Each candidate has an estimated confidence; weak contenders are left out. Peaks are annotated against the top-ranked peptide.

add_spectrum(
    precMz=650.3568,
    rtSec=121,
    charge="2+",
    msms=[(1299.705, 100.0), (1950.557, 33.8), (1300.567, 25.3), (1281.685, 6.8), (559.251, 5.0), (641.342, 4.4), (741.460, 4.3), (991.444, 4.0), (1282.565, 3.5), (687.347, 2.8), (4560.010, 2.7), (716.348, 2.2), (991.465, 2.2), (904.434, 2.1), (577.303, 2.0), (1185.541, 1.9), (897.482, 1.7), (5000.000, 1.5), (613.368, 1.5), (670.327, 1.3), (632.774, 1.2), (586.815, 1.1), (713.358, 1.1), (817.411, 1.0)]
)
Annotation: y6 (613.368), y7 +K (741.460), b5 (559.251), b6 +K (687.347), b8 +PL (897.482), b11(2+) +QGA (577.303), b6-17 (670.327), parent-18(2+) (641.342), parent (1299.705)
Peptide: RAESDKPLQGAK [0.90]
Mods: none | Calculated mass: 1298.6943 Da | Error: +3.7 ppm | Bonds covered: 4 of 11 | Measured neutral mass: 1298.699 Da | Order not shown by the fragments: R1-D5, P7-L8, Q9-A11

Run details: The sample was obtained from Adineta vaga. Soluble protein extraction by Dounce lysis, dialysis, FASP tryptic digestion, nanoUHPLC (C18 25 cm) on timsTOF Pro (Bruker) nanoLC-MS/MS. The sample: material: whole animal soluble protein extract. The peptides come from proteins digested with trypsin. Note that the instrument was timsTOF Pro.